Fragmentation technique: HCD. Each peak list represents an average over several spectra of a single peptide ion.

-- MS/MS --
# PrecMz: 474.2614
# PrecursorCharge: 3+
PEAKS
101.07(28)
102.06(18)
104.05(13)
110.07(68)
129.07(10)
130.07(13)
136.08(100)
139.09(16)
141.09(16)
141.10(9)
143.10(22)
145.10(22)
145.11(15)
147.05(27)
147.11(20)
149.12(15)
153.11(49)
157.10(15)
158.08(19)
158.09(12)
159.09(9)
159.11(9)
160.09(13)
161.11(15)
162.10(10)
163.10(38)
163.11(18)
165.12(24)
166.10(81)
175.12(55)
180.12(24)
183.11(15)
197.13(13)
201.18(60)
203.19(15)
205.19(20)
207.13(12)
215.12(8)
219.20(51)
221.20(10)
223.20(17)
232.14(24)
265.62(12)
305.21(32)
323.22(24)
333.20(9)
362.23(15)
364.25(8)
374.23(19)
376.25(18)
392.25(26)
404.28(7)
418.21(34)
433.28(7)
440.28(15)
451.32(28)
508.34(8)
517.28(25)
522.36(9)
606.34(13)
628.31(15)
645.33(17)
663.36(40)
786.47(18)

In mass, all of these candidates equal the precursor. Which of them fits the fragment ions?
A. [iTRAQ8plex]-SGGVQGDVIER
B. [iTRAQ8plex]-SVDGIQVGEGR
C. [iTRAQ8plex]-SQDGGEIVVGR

Answer: B

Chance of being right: 0.99
Interpreted peaks: 101.07 = imm. Q, 102.06 = imm. E, 158.09 = y1-NH3+, 175.12 = y1+, 215.12 = y2-NH3+, 232.14 = y2+, 305.21 = cleaved tag, 364.25 = a1+, 392.25 = b1+, 418.21 = y4+, 517.28 = y5+, 606.34 = b3+, 628.31 = y6-NH3+, 645.33 = y6+, 663.36 = b4+